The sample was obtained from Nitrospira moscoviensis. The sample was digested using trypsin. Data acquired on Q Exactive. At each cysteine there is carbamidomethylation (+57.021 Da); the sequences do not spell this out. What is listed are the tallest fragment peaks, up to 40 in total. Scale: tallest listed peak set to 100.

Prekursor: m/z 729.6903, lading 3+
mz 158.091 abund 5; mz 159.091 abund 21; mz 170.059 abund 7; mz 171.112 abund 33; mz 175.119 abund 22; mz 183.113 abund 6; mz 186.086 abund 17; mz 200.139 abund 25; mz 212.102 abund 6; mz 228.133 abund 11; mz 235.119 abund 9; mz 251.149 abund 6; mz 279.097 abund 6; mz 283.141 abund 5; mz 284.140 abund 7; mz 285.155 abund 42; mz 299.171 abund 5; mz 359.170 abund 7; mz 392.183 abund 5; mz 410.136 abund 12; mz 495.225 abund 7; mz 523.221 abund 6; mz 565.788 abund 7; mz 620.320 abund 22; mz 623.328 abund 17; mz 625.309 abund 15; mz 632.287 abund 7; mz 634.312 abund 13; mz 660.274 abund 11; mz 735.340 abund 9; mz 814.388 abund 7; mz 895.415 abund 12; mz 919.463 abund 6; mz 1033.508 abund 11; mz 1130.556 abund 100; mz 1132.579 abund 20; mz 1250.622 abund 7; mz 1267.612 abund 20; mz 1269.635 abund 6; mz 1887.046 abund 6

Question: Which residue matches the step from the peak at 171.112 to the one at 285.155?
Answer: They sit 114.043 apart, and that matches asparagine (N) (residue mass 114.043).

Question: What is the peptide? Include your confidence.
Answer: VANLYDMIHPNALDNMTVR (prob. 99%)

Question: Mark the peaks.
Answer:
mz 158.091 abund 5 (y1-17); mz 159.091 abund 21 (?); mz 170.059 abund 7 (?); mz 171.112 abund 33 (b2); mz 175.119 abund 22 (y1); mz 183.113 abund 6 (?); mz 186.086 abund 17 (int AN); mz 200.139 abund 25 (int NL-28); mz 212.102 abund 6 (int PN); mz 228.133 abund 11 (int NL); mz 235.119 abund 9 (int HP); mz 251.149 abund 6 (int IH); mz 279.097 abund 6 (int YD); mz 283.141 abund 5 (int PNA); mz 284.140 abund 7 (?); mz 285.155 abund 42 (b3); mz 299.171 abund 5 (int ANL); mz 359.170 abund 7 (y6-18^2+); mz 392.183 abund 5 (int LYD); mz 410.136 abund 12 (int YDM); mz 495.225 abund 7 (?); mz 523.221 abund 6 (int LYDM); mz 565.788 abund 7 (y10^2+); mz 620.320 abund 22 (y5); mz 623.328 abund 17 (?); mz 625.309 abund 15 (y11-18^2+); mz 632.287 abund 7 (?); mz 634.312 abund 13 (y11^2+); mz 660.274 abund 11 (?); mz 735.340 abund 9 (y6); mz 814.388 abund 7 (?); mz 895.415 abund 12 (y15^2+); mz 919.463 abund 6 (y8); mz 1033.508 abund 11 (y9); mz 1130.556 abund 100 (y10); mz 1132.579 abund 20 (?); mz 1250.622 abund 7 (?); mz 1267.612 abund 20 (y11); mz 1269.635 abund 6 (?); mz 1887.046 abund 6 (?)

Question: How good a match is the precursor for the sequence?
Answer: The computed m/z is 729.6944; the error is therefore -5.6 ppm.